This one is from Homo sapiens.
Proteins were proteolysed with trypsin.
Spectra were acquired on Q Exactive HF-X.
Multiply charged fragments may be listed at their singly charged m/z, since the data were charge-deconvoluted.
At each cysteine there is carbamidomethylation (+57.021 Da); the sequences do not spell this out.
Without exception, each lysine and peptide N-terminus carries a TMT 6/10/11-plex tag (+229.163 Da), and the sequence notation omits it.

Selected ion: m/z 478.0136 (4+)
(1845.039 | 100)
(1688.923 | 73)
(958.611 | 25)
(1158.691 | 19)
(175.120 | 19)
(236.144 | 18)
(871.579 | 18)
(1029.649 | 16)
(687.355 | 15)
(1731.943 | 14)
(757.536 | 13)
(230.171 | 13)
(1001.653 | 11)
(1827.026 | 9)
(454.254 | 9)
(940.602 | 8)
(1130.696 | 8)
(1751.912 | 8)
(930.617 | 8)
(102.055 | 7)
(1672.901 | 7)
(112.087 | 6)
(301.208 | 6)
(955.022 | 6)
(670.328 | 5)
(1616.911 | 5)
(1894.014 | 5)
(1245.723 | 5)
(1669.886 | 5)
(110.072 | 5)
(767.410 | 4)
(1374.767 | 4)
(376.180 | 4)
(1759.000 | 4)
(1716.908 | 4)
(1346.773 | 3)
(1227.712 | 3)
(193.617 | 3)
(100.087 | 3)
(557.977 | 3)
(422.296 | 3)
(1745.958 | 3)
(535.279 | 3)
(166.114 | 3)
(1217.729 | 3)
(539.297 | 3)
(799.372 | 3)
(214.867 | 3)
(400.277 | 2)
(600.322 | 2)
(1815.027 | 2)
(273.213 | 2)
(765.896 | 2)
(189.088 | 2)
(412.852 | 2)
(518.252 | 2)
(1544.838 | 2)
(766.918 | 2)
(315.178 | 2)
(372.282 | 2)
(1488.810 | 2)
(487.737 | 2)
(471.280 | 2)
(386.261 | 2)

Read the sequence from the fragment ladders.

The precursor ion at m/z 478.0136 carries charge 4+, so its neutral mass is 1908.025 Da.

The b ions, taken from the N-terminus, build up from a proton (1.007):
b1 301.208: +300.201 = A with the terminal +229.16
b2 400.277: +99.069 = V
b3 757.536: +357.259 = K(+229.16)
b4 871.579: +114.043 = N
b5 958.611: +87.032 = S
b6 1029.649: +71.038 = A
b7 1158.691: +129.042 = E
b8 1245.723: +87.032 = S
b9 1374.767: +129.044 = E
From: last b ion; to: whole peptide (MH+ - H2O); difference: 516.26 = a gap, not read here

From these steps alone: AVKNSAESE<516.26>.

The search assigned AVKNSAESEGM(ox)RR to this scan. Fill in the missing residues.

516.26 Da is GM(ox)RR, whose residues add up to 516.259.
The peptide's calculated mass is 1908.025 Da.

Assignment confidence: 0.99
Fragment annotation:
102.055  Imm-E
112.087  Imm-R-NH3
166.114  y2++
175.120  y1
230.171  tag ion
273.213  a1
301.208  b1
372.282  a2
376.180  y6++
400.277  b2
471.280  y4-CH4SO
518.252  y4-NH3
535.279  y4
600.322  y5-CH4SO
687.355  y6-CH4SO
757.536  b3
871.579  b4
930.617  a5
940.602  b5-H2O
955.022  precursor++
958.611  b5
1001.653  a6
1029.649  b6
1130.696  a7
1158.691  b7
1217.729  a8
1227.712  b8-H2O
1245.723  b8
1346.773  a9
1374.767  b9
1544.838  y12-CH4SO
1716.908  b12-H2O